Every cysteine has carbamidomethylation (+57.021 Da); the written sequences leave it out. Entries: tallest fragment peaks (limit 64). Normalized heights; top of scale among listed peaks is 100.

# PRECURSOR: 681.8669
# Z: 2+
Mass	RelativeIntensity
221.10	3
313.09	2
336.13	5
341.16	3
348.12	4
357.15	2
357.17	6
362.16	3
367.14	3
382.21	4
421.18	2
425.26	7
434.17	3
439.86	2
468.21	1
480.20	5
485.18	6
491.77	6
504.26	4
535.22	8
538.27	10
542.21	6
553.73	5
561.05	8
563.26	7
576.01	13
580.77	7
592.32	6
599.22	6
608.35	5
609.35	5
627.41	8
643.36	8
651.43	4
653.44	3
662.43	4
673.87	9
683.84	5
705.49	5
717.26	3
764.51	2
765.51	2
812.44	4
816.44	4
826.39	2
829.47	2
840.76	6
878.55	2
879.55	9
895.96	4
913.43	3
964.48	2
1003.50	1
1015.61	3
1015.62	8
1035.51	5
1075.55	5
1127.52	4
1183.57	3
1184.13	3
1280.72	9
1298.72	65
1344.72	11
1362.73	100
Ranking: {"M(ox)AEHNLLLHLR": "90%"}
PTMs: oxidation on M1
Molecular formula: C59H99N19O16S
Monoisotopic mass: 1361.7238 Da
Precursor error: -3.3 ppm
Backbone bonds with an ion: 7 of 10
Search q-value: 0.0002
From protein: Endoribonuclease LACTB2 (Lactb2, Q99KR3)
Protein's organism: Mus musculus
Ions assigned: 348.12 (b3); 421.18 (b4-CH4SO); 425.26 (y3); 485.18 (b4); 535.22 (b5-CH4SO); 538.27 (b9²⁺); 599.22 (b5); 608.35 (y10²⁺); 651.43 (y5); 764.51 (y6); 878.55 (y7); 1015.61 (y8); 1075.55 (b9); 1362.73 (precursor)

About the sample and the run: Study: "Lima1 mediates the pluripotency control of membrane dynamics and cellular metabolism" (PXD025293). The sample was sourced from Mus musculus. Sample conditions: treatment: proximity-dependent biotinylation of Lima1 interactors; extract: anti-biotin antibody enrichment of biotinylated peptides. Protein digestion was performed with trypsin. What were the spectra measured on? timsTOF Pro. Fragments with a clear isotope pattern were recalculated as singly charged ions.